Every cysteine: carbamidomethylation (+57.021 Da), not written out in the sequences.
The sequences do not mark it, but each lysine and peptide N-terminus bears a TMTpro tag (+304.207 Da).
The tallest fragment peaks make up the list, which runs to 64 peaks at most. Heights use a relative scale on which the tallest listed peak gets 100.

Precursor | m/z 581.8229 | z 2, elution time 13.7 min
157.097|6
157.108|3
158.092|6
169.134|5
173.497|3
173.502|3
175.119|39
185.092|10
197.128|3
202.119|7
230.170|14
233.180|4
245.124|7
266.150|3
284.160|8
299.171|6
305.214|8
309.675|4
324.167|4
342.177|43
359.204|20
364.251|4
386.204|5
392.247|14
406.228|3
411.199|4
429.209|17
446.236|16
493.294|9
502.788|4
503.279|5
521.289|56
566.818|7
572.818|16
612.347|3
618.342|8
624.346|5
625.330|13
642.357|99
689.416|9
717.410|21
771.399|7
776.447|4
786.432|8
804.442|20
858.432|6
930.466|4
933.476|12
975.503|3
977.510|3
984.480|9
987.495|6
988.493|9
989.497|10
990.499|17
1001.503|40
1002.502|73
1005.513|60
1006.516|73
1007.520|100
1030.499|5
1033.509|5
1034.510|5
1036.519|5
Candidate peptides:
1) SEPVSPSR, confident
Mods: only the fixed ones
Elemental formula: C43[13C]7H84N12[15N]2O17
Calculated mass: 1161.6314 Da
Mass error: -0.2 ppm
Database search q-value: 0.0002
Observed mass: 1161.631 Da
Order taken from the database: P6-S7
Peak labels: y_1+ 175.12, y_3+ 359.20, y_4+ 446.24, y_6+ 642.36, y_7+ 771.40, y_7++ 386.20, b_1+ 392.25, b_2+ 521.29, b_3+ 618.34, b_4+ 717.41, b_5+ 804.44, y_1-H2O+ 157.11, y_1-NH3+ 158.09, y_2-NH3+ 245.12, y_3-NH3+ 342.18, y_4-NH3+ 429.21, y_6-H2O+ 624.35, y_6-NH3+ 625.33, b_2-H2O+ 503.28, b_5-H2O+ 786.43, a_1+ 364.25, a_2+ 493.29, a_4+ 689.42, a_5+ 776.45, parent-H2O++ 572.82, internal SP-CO 157.10, internal PV-CO 169.13, internal SP 185.09, internal PV 197.13, internal PVS-H2O 266.15, internal PVS 284.16, cleaved tag 305.21

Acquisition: Material from Rattus norvegicus was analysed. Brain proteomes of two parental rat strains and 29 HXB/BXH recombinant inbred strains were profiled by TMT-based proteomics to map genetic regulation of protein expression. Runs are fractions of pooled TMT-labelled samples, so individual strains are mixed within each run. Digestion of the proteins employed trypsin. Instrument = Orbitrap Fusion; fragmentation = HCD.